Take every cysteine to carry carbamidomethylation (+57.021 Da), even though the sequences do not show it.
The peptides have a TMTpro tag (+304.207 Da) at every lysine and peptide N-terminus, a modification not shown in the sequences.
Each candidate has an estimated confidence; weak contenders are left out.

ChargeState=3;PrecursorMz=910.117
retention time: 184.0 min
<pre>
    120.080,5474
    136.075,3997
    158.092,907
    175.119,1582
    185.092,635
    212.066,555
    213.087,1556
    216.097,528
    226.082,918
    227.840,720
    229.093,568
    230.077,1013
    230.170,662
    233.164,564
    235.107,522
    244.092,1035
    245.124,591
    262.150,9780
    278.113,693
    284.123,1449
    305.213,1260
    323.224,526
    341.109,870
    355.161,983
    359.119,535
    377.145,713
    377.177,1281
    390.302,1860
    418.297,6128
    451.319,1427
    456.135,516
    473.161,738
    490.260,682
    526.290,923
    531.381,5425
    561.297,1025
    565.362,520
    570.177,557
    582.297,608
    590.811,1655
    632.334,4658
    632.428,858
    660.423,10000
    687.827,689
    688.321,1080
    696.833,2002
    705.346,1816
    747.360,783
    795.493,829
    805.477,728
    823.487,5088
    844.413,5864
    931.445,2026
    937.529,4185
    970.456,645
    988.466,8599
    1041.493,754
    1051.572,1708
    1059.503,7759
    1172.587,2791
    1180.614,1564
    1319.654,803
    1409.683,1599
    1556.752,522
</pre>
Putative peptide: ILEYNNENDFLAGSPDAAIDSR
Conf.: 99%
Chemical formula: C112[13C]7H183N29[15N]2O42
Monoisotopic mass: 2727.3312 Da
Share of listed intensity explained: 88%
Bond coverage: 20 of 21
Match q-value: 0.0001
Protein match: RNA-binding protein MEX3A (MEX3A, A1L020)
Residues: 295-316
Taxon: Homo sapiens
Identified fragments: 120.080 -> F immonium; 136.075 -> Y immonium; 158.092 -> y1-NH3; 175.119 -> y1; 185.092 -> internal SP; 213.087 -> internal PD; 216.097 -> internal AGS; 226.082 -> internal NE-H2O; 229.093 -> internal NN; 230.077 -> internal ND; 244.092 -> internal NE; 245.124 -> y2-NH3; 262.150 -> y2; 278.113 -> internal YN; 284.123 -> internal PDA; 305.213 -> cleaved tag; 341.109 -> internal END-H2O; 355.161 -> internal PDAA; 359.119 -> internal END; 377.145 -> internal NDF; 377.177 -> y3; 390.302 -> a1; 418.297 -> b1; 473.161 -> internal NEND; 490.260 -> y4; 531.381 -> b2; 561.297 -> y5; 632.334 -> y6; 632.428 -> a3; 660.423 -> b3; 747.360 -> y7; 795.493 -> a4; 805.477 -> b4-H2O; 823.487 -> b4; 844.413 -> y8; 931.445 -> y9; 937.529 -> b5; 970.456 -> y10-H2O; 988.466 -> y10; 1041.493 -> y11-H2O; 1051.572 -> b6; 1059.503 -> y11; 1172.587 -> y12; 1180.614 -> b7; 1319.654 -> y13; 1409.683 -> b9; 1556.752 -> b10

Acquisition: This one is from Homo sapiens. Proteolytic enzyme: trypsin. For these spectra the fragmentation method was HCD.